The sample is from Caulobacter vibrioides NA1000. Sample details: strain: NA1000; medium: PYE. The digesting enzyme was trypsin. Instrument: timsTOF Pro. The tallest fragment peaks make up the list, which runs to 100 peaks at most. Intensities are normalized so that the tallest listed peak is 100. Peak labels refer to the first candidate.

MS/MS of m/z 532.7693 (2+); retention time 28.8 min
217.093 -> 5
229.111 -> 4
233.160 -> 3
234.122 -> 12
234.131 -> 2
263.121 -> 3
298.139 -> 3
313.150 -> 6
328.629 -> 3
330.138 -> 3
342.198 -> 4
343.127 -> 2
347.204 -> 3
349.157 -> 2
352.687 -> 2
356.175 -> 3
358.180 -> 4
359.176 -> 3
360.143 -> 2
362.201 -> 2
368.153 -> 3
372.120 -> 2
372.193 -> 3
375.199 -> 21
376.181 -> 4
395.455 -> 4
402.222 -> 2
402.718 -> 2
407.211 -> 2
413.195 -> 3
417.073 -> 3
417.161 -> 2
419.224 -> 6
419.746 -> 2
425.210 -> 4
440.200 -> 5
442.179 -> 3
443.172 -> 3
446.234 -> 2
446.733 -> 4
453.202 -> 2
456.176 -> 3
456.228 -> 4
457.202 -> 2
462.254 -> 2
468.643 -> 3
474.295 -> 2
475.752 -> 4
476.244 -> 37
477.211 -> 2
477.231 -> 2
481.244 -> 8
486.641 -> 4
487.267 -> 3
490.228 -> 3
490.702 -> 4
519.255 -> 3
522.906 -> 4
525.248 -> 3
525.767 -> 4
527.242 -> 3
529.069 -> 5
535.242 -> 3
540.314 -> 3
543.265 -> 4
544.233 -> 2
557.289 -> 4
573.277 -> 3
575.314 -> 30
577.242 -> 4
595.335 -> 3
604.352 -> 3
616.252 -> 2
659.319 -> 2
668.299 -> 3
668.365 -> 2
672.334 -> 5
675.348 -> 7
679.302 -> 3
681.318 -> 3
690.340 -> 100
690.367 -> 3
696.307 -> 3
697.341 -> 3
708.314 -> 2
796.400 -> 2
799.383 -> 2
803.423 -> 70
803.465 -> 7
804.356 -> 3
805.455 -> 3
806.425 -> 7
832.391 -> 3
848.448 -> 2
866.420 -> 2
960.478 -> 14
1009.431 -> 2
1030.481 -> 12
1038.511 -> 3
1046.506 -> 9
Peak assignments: {"362.201": "y4", "419.224": "y5 +G", "476.244": "y6 +G", "575.314": "y7 +V", "690.340": "y8 +D", "803.423": "y9 +L", "475.752": "y10 2+ +F", "375.199": "b3 +NFL", "490.228": "b4 +D", "672.334": "y8-H2O", "234.122": "a2", "347.204": "a3"}
Match: NFLDVGGGASK
Match confidence: 99%
Modified residues: none; Error: -5.4 ppm; Intensity explained: 49%; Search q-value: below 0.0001; Protein match: Succinate--CoA ligase [ADP-forming] subunit beta (sucC, B8GYZ1); Residues: 295-305; Stretches of unproven order: G8-K11